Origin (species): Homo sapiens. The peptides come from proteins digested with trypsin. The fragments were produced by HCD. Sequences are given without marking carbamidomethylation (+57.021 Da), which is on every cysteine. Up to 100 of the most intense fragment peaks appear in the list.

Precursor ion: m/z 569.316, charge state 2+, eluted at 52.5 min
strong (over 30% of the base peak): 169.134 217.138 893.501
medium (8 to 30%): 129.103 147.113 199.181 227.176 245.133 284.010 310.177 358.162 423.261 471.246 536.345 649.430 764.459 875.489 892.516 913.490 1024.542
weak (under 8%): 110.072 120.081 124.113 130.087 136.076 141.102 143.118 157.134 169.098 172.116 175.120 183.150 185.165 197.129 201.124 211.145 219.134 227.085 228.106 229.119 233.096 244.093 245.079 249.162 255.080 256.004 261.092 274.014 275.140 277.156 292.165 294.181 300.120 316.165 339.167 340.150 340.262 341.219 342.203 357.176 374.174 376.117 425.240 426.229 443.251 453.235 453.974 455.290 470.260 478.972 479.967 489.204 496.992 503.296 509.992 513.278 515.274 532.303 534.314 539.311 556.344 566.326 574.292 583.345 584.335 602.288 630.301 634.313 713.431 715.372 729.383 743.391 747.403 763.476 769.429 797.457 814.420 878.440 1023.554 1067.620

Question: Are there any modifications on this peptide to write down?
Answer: Reportable modification: yes; deamidation on N4.

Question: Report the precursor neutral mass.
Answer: 1136.617 Da, where the mass equals 2 times (m/z − 1.00728).

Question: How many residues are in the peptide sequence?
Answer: A total of 9 residues.

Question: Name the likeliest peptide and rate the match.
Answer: LMEN(+0.98)ILLYK
Chance of being right: 0.99

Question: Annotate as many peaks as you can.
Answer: y1 (147.113); y2 (310.177); y3 (423.261); y4 (536.345); y5 (649.430); y6 (764.459); y7 (893.501); y8 (1024.542); b2 (245.133); b3 (374.174); b4 (489.204); b5 (602.288); b6 (715.372); y1-H2O (129.103); y1-NH3 (130.087); y2-H2O (292.165); y7-H2O (875.489); a2 (217.138); a5 (574.292); int(IL-CO) (199.181); int(N(+0.98)I-CO) (201.124); int(IL) (227.176); int(N(+0.98)I) (229.119); int(ME-CO) (233.096); int(EN(+0.98)) (245.079); int(LY-CO) (249.162); int(ME) (261.092); int(LY) (277.156); int(EN(+0.98)I-H2O) (340.150); int(ILL) (340.262); int(N(+0.98)IL) (342.203); int(EN(+0.98)I) (358.162); int(MEN(+0.98)) (376.117); int(N(+0.98)ILL) (455.290); int(EN(+0.98)IL) (471.246); immonium Y (136.076)